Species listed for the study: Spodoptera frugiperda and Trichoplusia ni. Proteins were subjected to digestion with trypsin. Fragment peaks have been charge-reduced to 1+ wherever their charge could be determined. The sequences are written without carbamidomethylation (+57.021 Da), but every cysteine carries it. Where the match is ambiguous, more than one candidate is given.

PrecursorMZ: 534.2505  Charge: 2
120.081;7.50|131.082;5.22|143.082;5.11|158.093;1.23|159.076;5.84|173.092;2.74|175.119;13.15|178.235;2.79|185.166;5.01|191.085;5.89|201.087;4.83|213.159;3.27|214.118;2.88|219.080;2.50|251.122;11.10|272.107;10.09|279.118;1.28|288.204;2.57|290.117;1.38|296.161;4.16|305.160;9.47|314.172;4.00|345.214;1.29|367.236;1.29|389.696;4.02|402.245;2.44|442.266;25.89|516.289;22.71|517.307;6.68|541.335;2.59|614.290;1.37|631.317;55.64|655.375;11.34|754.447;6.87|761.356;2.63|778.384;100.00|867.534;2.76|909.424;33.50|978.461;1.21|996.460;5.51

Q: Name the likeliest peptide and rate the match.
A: ASMFDNNIR (99%)

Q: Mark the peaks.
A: 778.384 y6, 631.317 y5, 909.424 y7, 516.289 y4, 175.119 y1, 251.122 MF-CO internal, 272.107 b3-H2O, 120.081 immonium F, 191.085 SM-CO internal, 159.076 b2, 996.460 y8, 131.082 a2, 389.696 y6++, 761.356 y6-NH3, 288.204 y2, 219.080 SM internal, 402.245 y3, 290.117 b3, 614.290 y5-NH3, 279.118 MF internal, 158.093 y1-NH3

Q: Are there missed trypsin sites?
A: No missed cleavages.

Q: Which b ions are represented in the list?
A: b2 and b3.

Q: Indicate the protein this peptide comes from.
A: DNA polymerase alpha subunit B (LOC113498921, A0A7E5W2Z9, Trichoplusia ni), residues 210 to 218.